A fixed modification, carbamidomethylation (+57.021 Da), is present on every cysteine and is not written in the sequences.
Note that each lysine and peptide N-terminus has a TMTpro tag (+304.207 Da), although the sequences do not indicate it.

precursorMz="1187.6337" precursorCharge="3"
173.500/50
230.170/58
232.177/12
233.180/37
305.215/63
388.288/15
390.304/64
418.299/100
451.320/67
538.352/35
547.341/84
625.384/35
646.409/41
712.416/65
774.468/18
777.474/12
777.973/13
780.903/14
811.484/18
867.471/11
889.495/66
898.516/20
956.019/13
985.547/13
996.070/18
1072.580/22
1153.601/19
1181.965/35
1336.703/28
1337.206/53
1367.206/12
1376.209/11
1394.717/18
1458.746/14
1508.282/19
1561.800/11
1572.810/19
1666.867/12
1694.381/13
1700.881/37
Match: IEVQDTSGGTTALRPSASTQALSSSVSSSK
Assignment confidence: 99%
Other candidates: none found
Mods: only the fixed ones; Theoretical neutral mass: 3559.8826 Da; Precursor mass error: -0.9 ppm; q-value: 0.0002
Peak assignments: 418.299 is b1, 547.341 is b2, 451.320 is y1, 889.495 is b5, 712.416 is y4, 390.304 is a1, 305.215 is whole tag, 1337.206 is y25++ isotope, 646.409 is b3, 538.352 is y2, 625.384 is y3, 1181.965 is p-NH3+++, 1336.703 is y25++, 1072.580 is y8, 898.516 is y6, 811.484 is y5, 774.468 is b4, 985.547 is y7, 1367.206 is b25-NH3++, 867.471 is b14++

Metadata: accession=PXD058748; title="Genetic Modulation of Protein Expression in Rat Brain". The origin of the sample is Rattus norvegicus. Sample conditions: material: whole brain. The peptides come from proteins digested with trypsin. Instrument: Orbitrap Fusion; fragmentation: HCD.